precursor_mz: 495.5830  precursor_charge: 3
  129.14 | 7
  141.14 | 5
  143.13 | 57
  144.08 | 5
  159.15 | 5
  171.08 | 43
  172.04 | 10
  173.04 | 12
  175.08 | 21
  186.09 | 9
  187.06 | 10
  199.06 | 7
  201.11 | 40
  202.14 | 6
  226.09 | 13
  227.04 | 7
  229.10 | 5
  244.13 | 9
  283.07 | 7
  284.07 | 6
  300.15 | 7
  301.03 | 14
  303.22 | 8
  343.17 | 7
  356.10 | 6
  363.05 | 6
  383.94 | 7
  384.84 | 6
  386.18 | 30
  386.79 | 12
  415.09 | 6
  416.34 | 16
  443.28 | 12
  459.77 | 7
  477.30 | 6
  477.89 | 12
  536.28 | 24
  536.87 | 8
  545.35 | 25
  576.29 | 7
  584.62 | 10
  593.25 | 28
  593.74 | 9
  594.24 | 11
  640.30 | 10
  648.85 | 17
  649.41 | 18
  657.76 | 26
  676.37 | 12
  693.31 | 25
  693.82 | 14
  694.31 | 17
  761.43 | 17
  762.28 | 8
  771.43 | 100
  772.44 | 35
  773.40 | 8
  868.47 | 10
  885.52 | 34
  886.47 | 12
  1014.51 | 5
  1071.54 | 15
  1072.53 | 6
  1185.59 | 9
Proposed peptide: VAENGENPEELKR
Confidence: almost certain
Formula: C61H101N19O24
Theoretical neutral mass: 1483.7267 Da
Error: +0.3 ppm
Explained intensity: 60%
Bond coverage: 11 of 12
Order taken from the database: P8-E9
Annotation: y1 (175.08), y2 (303.22), y3 (416.34), y4 (545.35), y6 (771.43), y6²⁺ (386.18), y7 (885.52), y7²⁺ (443.28), y8 (1014.51), y9 (1071.54), y9²⁺ (536.28), y10 (1185.59), y10²⁺ (593.25), y11²⁺ (657.76), y12²⁺ (693.31), b2 (171.08), b3 (300.15), b6²⁺ (301.03), y7-NH3 (868.47), y11-H2O²⁺ (648.85), a2 (143.13), y6 isotope (772.44), y7 isotope (886.47), y9 isotope (1072.53)

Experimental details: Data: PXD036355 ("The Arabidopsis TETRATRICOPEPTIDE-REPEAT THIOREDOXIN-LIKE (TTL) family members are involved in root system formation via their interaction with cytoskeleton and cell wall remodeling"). The biological source of the sample is Arabidopsis thaliana. Sample details: material: seedlings (2-week-old); extract: anti-GFP immunoprecipitate. Enzyme used for proteolysis: trypsin. Acquired on Orbitrap Fusion. Low-resolution MS/MS; allow 0.5 m/z on fragment masses.